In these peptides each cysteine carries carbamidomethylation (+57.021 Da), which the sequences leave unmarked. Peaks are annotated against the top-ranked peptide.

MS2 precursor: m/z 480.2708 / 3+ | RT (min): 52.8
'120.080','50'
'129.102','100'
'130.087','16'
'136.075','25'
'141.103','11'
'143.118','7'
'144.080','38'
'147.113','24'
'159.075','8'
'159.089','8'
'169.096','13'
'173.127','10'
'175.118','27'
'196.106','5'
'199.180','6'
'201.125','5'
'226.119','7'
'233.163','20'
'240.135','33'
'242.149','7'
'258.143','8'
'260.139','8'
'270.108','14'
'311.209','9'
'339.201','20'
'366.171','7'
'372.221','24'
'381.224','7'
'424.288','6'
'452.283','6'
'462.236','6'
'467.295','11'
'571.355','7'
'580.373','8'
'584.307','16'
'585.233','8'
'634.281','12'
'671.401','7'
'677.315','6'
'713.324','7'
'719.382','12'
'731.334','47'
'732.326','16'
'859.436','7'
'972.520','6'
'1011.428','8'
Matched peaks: y(1) 147.113; y(3) 462.236; y(5) 634.281; y(6) 731.334; y(6) 2+ 366.171; y(7) 859.436; y(8) 972.520; b(5) 467.295; b(6) 580.373; y(1)-H2O 129.102; y(1)-NH3 130.087; y(2)-H2O 258.143; y(6)-H2O 713.324; int PAA 240.135; int AAV 242.149; int PGD 270.108; int PAAV 339.201; int PAAVL 452.283; int PGDWE 585.233; imm W 159.089
ID: KPAAVLKPGDWEK, probability 99%
PTMs: none
Elemental formula: C67H107N17O18
Error: -5.2 ppm
Explained intensity: 50%

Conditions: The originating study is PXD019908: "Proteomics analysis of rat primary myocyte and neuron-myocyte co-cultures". Origin (species): Rattus norvegicus. Proteins were subjected to digestion with trypsin. Instrument: Q Exactive.